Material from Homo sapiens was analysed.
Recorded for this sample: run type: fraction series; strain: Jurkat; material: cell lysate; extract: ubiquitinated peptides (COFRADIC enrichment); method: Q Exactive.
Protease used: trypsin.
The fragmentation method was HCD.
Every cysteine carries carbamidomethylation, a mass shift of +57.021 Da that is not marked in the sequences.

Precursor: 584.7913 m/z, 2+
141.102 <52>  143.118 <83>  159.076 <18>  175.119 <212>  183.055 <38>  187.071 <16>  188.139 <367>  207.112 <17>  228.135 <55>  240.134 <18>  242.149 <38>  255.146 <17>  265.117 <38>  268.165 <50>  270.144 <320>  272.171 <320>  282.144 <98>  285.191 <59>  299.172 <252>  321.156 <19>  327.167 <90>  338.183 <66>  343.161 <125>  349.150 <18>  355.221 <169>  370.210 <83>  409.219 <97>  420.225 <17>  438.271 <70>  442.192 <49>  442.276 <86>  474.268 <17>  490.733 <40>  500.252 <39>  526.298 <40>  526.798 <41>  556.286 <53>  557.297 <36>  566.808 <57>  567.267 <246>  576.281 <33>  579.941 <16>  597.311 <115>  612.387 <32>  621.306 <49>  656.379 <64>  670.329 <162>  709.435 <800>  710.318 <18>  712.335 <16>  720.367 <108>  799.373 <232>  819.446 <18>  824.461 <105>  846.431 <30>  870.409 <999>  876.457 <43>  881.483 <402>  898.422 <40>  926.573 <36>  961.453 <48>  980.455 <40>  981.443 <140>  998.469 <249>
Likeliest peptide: (ac)-KQAENFAYR (confidence 98%)
Modifications: acetylation on the N-terminus
Calculated monoisotopic mass: 1167.5673 Da
Observed mass: 1167.568 Da
Peaks accounted for: y1 = 175.12 | y2 = 338.18 | y3 = 409.22 | y4 = 556.29 | y5 = 670.33 | y6 = 799.37 | y7 = 870.41 | y8 = 998.47 | b2 = 299.17 | b3 = 370.21 | y2-17 = 321.16 | y8-18 = 980.46 | y8-17 = 981.44 | y8-18(2+) = 490.73 | b2-17 = 282.14 | a1 = 143.12 | precursor-17(2+) = 576.28